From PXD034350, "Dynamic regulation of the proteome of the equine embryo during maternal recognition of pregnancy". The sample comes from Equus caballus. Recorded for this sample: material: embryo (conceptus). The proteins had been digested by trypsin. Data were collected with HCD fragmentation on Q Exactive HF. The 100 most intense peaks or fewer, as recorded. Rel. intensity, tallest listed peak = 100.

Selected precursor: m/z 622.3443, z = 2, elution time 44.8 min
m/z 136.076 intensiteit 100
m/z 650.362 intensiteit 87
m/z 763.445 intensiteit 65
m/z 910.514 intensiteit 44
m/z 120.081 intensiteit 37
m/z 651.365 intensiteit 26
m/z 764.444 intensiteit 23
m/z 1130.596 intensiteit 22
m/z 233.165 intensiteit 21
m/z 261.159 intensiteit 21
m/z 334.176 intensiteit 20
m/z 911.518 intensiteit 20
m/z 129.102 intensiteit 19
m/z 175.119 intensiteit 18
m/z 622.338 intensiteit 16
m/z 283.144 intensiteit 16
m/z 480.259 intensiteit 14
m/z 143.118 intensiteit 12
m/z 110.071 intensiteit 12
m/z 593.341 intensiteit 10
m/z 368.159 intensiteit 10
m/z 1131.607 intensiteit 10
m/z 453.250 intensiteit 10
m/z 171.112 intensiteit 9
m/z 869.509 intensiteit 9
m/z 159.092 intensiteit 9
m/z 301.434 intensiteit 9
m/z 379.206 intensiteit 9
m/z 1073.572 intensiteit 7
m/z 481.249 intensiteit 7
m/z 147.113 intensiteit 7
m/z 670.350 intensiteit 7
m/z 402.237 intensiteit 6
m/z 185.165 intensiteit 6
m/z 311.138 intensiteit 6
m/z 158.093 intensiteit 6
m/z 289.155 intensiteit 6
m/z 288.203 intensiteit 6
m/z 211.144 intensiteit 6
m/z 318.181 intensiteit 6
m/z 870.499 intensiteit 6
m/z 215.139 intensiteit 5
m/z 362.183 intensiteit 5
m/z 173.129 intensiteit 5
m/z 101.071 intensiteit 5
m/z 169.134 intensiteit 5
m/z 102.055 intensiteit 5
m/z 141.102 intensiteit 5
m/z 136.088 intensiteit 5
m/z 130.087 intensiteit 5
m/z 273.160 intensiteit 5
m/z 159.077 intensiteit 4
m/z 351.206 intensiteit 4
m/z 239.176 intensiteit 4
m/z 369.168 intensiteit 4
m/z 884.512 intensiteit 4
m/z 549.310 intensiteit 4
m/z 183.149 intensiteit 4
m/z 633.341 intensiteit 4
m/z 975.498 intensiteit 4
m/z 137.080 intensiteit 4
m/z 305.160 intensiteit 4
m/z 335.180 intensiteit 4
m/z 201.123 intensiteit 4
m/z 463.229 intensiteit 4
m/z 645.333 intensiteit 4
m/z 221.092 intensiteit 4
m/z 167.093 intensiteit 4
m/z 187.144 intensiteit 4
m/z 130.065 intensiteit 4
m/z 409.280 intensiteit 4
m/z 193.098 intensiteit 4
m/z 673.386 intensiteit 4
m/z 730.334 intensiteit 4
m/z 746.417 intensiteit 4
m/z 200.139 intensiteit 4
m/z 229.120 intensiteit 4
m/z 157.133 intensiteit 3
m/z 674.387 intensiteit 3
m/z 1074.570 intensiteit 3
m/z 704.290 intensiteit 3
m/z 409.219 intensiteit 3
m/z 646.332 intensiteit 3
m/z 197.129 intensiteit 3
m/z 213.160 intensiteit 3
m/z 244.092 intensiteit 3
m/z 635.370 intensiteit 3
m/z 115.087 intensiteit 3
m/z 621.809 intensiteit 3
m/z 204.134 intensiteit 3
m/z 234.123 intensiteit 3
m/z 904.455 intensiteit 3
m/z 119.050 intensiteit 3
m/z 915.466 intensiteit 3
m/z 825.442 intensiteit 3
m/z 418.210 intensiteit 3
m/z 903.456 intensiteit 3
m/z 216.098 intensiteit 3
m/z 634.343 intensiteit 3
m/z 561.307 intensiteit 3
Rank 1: LGYFLGLTGFR
Match probability: 99%
Runners-up: none
Formula: C61H90N14O14 | Error: -1.6 ppm | Share of listed intensity explained: 71% | Bond coverage: 9 of 10 | Taxon: Equus caballus | Order taken from the database: G9-F10
Fragment ions: 136.08 = Imm-Y, 650.36 = y6, 763.45 = y7, 910.51 = y8, 120.08 = Imm-F, 651.37 = y6 iso1, 764.44 = y7 iso1, 1130.60 = y10, 233.17 = int FL-CO, 261.16 = int FL, 334.18 = b3, 911.52 = y8 iso1, 175.12 = y1, 283.14 = int YF-CO, 480.26 = y4, 143.12 = a2, 593.34 = y5, 368.16 = int GYF, 1131.61 = y10 iso1, 453.25 = a4, 171.11 = b2, 379.21 = y3, 1073.57 = y9, 481.25 = b4, 311.14 = int YF, 158.09 = y1-NH3, 318.18 = int FLG, 215.14 = int LT, 362.18 = y3-NH3, 159.08 = int TG, 633.34 = b6-H2O, 137.08 = Imm-Y iso1, 305.16 = y2-NH3, 335.18 = b3 iso1, 463.23 = b4-H2O, 221.09 = int GY, 187.14 = int LT-CO, 193.10 = int GY-CO, 746.42 = b7-H2O, 1074.57 = y9 iso1, 197.13 = int LT-H2O, 634.34 = b6-H2O iso1